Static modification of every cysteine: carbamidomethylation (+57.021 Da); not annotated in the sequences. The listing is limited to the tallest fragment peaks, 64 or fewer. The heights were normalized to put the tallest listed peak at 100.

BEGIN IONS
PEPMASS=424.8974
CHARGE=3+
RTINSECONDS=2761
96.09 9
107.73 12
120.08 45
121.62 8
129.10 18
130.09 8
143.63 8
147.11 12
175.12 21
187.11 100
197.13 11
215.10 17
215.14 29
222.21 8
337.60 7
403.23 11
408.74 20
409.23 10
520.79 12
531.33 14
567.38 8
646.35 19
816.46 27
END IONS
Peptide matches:
1) DVEIGLDKIDR [99%]
Chemical formula: C54H93N15O20
Calculated mass: 1271.6721 Da
Organism: Aspergillus brasiliensis
Residues the ladder does not order: D1-V2, E3-I4, G5-L6, I9-D10
Peaks accounted for: [(175.12, "y1"), (187.11, "a2"), (215.10, "b2"), (403.23, "y3"), (408.74, "y7^2+"), (520.79, "y9-H2O^2+"), (531.33, "y4"), (646.35, "y5"), (816.46, "y7")]

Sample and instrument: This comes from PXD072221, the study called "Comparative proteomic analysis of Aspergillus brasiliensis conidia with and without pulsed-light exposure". The sample was taken from Aspergillus brasiliensis CBS 101740. The sample: strain: CBS 101740; material: conidia; treatment: untreated control; dose: 0 J/cm2. Proteins were digested with trypsin. Which instrument? Q Exactive HF.